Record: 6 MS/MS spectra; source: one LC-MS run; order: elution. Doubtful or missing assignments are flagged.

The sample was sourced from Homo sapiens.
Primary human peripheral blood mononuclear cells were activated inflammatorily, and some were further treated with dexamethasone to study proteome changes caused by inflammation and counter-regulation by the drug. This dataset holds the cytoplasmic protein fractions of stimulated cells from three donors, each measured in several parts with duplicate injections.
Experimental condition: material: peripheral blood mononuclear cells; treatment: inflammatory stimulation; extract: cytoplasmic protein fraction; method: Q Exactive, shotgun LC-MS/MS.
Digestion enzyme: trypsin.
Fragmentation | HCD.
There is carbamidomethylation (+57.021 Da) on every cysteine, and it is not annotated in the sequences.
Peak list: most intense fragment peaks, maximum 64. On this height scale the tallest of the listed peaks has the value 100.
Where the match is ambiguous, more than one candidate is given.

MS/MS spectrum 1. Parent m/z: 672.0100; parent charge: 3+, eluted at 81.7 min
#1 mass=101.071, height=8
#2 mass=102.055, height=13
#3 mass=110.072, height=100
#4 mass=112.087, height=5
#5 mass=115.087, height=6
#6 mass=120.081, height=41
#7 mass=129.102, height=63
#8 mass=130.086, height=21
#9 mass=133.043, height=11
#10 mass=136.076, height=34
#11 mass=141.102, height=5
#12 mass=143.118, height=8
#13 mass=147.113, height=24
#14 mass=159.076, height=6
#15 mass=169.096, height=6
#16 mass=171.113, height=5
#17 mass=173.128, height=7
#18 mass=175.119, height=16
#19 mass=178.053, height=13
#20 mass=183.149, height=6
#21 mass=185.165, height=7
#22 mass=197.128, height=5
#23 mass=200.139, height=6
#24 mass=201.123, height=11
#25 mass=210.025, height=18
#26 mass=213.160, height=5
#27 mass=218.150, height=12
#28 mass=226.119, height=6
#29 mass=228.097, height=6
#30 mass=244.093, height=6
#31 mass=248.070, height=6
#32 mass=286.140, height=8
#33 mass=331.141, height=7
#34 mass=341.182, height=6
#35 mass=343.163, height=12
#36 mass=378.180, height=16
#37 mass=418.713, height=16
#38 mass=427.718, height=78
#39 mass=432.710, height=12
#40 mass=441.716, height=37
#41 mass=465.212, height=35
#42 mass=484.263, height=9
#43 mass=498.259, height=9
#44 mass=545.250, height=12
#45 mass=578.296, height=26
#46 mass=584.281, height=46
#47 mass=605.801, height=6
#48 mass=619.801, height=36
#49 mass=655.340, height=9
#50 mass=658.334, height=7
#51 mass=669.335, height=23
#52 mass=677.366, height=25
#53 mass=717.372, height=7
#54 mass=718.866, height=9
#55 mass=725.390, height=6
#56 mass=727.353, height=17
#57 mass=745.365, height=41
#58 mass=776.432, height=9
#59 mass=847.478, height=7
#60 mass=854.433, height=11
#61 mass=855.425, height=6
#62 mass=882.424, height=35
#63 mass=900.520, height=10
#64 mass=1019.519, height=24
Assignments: y1 147.113; y2 218.150; y3 378.180; y4 465.212; y5 578.296; y6 677.366; y7 776.432; y10 1019.519; b4 545.250; b5 658.334; b6 745.365; b7 882.424; b7++ 441.716; b8++ 498.259; b10++ 584.281; b11++ 619.801; b12++ 669.335; b13++ 718.866; y1-H2O 129.102; y1-NH3 130.086; y2-H2O 200.139; y2-NH3 201.123; b6-H2O 727.353; b7-H2O++ 432.710; a6 717.372; a7 854.433; internal IG-CO 143.118; internal IG 171.113; internal VI-CO 185.165; internal VI 213.160; internal GDA 244.093; internal SC 248.070; internal IGD 286.140; internal GDAV 343.163; imm. H 110.072; imm. R-NH3 112.087; imm. C(cam) 133.043
Putative IDs:
#1 ICRDLSHIGDAVVISCAK, firm, 99%
Mods: only the fixed ones; Calculated monoisotopic mass: 2013.0136 Da; Order taken from the database: I1-D4, G9-D10

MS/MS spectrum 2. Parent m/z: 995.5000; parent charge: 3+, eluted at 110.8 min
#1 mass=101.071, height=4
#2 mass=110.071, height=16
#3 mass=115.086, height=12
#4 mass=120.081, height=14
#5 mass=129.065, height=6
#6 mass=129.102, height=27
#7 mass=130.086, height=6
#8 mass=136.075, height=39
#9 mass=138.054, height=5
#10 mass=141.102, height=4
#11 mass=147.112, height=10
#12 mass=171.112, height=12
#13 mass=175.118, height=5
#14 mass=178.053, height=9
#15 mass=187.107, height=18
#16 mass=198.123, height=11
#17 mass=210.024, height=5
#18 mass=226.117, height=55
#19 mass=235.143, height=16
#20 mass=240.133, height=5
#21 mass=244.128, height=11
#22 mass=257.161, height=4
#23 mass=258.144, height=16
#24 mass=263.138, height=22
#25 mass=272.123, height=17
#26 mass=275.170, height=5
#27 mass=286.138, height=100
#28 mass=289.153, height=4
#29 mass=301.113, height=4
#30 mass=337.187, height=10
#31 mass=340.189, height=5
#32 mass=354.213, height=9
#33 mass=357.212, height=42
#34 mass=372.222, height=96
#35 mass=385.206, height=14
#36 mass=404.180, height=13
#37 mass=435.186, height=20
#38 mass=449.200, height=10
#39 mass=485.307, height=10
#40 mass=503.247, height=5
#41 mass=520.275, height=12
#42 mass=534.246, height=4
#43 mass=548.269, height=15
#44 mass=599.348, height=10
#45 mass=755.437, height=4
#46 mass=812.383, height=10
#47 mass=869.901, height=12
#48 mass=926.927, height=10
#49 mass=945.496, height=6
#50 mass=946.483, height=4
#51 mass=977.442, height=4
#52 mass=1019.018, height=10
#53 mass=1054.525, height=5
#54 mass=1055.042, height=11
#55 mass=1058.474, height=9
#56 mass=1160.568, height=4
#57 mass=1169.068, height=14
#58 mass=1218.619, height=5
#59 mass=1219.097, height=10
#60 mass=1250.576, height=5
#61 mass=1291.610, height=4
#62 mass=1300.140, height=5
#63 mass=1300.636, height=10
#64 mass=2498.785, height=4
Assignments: y1 147.112; y2 275.170; y3 372.222; y4 485.307; y5 599.348; y7 755.437; y18++ 945.496; y19++ 1019.018; y22++ 1169.068; y23++ 1218.619; y24++ 1300.140; b2 171.112; b3 286.138; b4 385.206; b5 548.269; y1-H2O 129.102; y1-NH3 130.086; y2-H2O 257.161; y3-H2O 354.213; y22-NH3++ 1160.568; a3 258.144; a4 357.212; a5 520.275; internal PQ-CO 198.123; internal PQ 226.117; internal VY-CO 235.143; internal VY 263.138; internal GDV 272.123; internal NDA 301.113; internal GDVY 435.186; imm. Q 101.071; imm. H 110.071; imm. F 120.081; imm. Y 136.075; y24++ isotope 1300.636
Putative IDs:
#1 LGDVYVNDAFGTAHRAHSSMVGVNLPQK with an M+1 precursor, good, 90%
Mods: none; Calculated monoisotopic mass: 2982.4770 Da; Order taken from the database: L1-G2, N7-A9, G11-V21, G22-V23

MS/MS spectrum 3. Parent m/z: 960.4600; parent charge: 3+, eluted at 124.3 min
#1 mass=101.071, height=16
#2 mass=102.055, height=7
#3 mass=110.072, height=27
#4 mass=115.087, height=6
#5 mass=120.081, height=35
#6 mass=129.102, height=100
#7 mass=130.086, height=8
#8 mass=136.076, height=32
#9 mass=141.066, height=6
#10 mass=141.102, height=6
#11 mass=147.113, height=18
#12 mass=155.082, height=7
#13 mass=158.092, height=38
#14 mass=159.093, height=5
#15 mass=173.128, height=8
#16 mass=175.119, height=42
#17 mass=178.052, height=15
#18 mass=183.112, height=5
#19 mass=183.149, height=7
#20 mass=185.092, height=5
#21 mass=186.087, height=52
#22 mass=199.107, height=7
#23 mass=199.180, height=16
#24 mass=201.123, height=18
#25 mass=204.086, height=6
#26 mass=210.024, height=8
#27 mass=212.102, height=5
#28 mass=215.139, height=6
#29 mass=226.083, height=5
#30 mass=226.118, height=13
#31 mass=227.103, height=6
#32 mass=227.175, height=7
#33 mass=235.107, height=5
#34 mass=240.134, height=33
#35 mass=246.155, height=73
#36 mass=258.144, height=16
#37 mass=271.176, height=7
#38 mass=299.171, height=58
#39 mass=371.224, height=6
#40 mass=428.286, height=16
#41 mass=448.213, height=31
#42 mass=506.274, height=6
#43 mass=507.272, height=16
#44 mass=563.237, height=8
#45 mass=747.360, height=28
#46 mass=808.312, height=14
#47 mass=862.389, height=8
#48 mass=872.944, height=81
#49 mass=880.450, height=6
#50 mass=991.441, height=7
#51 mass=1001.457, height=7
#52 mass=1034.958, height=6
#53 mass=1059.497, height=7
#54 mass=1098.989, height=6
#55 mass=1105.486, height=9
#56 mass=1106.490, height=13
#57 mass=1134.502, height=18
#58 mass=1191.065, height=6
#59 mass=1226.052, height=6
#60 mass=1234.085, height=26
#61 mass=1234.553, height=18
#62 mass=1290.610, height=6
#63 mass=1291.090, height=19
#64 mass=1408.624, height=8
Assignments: y1 175.119; y2 246.155; y4 448.213; y5 563.237; y7 747.360; y8 862.389; y9 991.441; y20++ 1098.989; y21++ 1134.502; y23++ 1234.553; y24++ 1291.090; b2 186.087; b3 299.171; y23-NH3++ 1226.052; a2 158.092; a3 271.176; internal LS-CO 173.128; internal LS-H2O 183.112; internal LL-CO 199.180; internal LS 201.123; internal LL 227.175; imm. E 102.055; imm. F 120.081
Putative IDs:
#1 NALLSLAKGDRSEDFGVN(+0.98)EDLADSDAR, firm, 98%
Mods: deamidation on N18; Calculated monoisotopic mass: 2878.3581 Da; Order taken from the database: N1-A2, S5-L6, K8-N18, L21-A22, S24-D25

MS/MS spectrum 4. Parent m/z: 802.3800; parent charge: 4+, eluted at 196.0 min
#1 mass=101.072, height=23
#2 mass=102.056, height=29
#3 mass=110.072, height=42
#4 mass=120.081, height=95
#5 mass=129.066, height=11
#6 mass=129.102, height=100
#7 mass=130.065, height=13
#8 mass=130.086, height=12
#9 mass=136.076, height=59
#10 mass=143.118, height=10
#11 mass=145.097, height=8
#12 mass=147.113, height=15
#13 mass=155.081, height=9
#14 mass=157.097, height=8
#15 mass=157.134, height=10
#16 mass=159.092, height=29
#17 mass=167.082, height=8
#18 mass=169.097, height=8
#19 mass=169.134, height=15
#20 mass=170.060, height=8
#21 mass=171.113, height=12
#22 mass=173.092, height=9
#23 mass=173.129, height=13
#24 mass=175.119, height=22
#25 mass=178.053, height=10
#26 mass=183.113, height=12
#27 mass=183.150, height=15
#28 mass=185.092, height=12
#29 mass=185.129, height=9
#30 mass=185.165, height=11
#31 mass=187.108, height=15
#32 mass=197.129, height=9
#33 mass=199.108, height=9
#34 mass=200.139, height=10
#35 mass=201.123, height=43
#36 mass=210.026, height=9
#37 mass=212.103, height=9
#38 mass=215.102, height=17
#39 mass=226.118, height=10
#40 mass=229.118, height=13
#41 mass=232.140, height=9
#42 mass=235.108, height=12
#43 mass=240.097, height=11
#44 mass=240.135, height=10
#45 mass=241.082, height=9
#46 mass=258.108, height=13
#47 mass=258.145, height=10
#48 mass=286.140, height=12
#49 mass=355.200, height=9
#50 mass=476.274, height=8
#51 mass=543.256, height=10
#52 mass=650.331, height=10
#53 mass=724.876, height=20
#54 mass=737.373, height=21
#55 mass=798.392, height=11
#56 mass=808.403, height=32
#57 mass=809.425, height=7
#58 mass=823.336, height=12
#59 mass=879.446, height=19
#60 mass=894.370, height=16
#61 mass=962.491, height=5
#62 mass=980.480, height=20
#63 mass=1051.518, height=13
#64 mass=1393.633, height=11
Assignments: y1 147.113; y4 476.274; y6 650.331; y7 737.373; y8 808.403; y9 879.446; y10 980.480; y11 1051.518; y1-H2O 129.102; y1-NH3 130.086; y2-H2O 258.145; y10-H2O 962.491; imm. Q 101.072; imm. E 102.056; imm. F 120.081; imm. Y 136.076
Putative IDs:
#1 (+43.01)-DIKEKLCYVALDFEQEMATAASSSSLEK, good, 90%
Mods: carbamylation on the N-terminus; Calculated monoisotopic mass: 3205.5159 Da; Order taken from the database: D1-M17, S25-E27

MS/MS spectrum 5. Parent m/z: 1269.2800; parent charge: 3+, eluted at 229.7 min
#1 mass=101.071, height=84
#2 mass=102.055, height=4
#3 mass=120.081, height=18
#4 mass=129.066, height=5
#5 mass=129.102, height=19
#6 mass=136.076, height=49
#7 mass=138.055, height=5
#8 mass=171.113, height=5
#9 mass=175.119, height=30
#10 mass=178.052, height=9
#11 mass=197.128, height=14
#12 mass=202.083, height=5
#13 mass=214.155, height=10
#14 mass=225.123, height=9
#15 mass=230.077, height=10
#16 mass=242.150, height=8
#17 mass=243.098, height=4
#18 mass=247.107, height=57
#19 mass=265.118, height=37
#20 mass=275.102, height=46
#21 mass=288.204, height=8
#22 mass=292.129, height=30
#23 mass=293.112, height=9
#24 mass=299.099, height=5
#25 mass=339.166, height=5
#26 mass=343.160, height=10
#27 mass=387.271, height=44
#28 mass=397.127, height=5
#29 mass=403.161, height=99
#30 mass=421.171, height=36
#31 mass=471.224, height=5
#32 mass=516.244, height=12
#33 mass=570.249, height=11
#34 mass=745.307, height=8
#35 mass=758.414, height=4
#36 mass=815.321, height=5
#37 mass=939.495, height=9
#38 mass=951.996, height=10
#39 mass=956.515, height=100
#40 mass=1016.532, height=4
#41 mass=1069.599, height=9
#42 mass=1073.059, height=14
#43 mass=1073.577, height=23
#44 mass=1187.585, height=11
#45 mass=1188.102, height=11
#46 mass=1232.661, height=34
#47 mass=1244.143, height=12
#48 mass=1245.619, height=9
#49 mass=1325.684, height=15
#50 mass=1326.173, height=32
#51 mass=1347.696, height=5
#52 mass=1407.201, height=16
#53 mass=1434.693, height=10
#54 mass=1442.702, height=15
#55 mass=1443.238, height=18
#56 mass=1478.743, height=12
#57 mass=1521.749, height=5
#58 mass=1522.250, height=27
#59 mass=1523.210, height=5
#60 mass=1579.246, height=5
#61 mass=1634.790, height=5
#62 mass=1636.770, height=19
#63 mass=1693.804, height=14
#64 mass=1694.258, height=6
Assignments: y1 175.119; y2 288.204; y3 387.271; y6 758.414; y8 956.515; y9 1069.599; y10 1232.661; y11 1347.696; y16++ 951.996; y17++ 1016.532; y18++ 1073.059; y20++ 1188.102; y22++ 1326.173; y24++ 1443.238; y25++ 1478.743; y26++ 1522.250; y28++ 1636.770; b2 293.112; b3 421.171; y8-NH3 939.495; y24-NH3++ 1434.693; b2-H2O 275.102; b3-H2O 403.161; b4-H2O 516.244; b6-H2O 745.307; a1 102.055; a2 265.118; internal ND-CO 202.083; internal QL-CO 214.155; internal ND 230.077; internal QL 242.150; internal YQ 292.129; internal LND 343.160; internal PTQQD 570.249; imm. Q 101.071; imm. Y 136.076
Putative IDs:
#1 EYQLNDSAAYYLN(+0.98)DLERIAQSDYIPTQQDVLR, tentative, 50%
#2 EYQLN(+0.98)DSAAYYLNDLERIAQSDYIPTQQDVLR, speculative, 25%
#3 EYQLNDSAAYYLNDLERIAQSDYIPTQQDVLR with an M+1 precursor, speculative, 10%
#4 EYQLNDSAAYYLNDLERIAQ(+0.98)SDYIPTQQDVLR, speculative, 5%

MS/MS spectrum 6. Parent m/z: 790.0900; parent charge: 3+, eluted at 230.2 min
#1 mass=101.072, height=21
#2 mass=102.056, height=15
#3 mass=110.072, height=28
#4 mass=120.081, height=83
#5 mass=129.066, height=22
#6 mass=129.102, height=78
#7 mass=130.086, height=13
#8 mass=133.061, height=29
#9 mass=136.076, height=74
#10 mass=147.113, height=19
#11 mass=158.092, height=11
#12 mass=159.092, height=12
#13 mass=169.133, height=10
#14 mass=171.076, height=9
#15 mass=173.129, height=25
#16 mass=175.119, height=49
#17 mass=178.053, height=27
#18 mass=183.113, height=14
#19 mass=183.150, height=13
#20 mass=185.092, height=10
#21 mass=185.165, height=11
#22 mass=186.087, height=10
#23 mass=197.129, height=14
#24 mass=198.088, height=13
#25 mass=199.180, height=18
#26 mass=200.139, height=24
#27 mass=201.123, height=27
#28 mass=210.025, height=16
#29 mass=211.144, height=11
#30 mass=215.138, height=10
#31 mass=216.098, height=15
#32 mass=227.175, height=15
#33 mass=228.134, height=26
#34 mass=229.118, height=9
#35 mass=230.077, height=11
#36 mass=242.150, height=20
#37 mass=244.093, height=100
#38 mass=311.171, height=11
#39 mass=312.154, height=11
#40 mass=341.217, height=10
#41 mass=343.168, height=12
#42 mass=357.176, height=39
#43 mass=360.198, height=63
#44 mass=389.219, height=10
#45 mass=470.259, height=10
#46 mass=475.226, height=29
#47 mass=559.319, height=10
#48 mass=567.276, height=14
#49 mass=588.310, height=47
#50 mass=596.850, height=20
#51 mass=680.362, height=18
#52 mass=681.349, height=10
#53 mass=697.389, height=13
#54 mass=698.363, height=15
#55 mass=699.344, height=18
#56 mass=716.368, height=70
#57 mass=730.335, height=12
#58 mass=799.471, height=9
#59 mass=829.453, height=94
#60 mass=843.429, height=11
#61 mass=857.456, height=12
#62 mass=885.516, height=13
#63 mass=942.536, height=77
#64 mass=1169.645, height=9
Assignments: y1 175.119; y3 360.198; y4 475.226; y5 588.310; y6 716.368; y7 829.453; y8 942.536; b2 244.093; b3 357.176; b4 470.259; b6 697.389; y1-NH3 158.092; y6-H2O 698.363; y6-NH3 699.344; b5-NH3 567.276; b6-NH3 680.362; a2 216.098; internal NA 186.087; internal LT-H2O 197.129; internal IL-CO 199.180; internal LN-CO 200.139; internal ID-CO 201.123; internal LT 215.138; internal IL 227.175; internal LN 228.134; internal ID 229.118; internal DN 230.077; internal QI 242.150; internal ILN 341.217; imm. Q 101.072
Putative IDs:
#1 N(+0.98)QILNLTTDNANILLQIDNAR, tentative, 60%
#2 NQ(+0.98)ILNLTTDNANILLQIDNAR, tentative, 40%
Localization is not certain.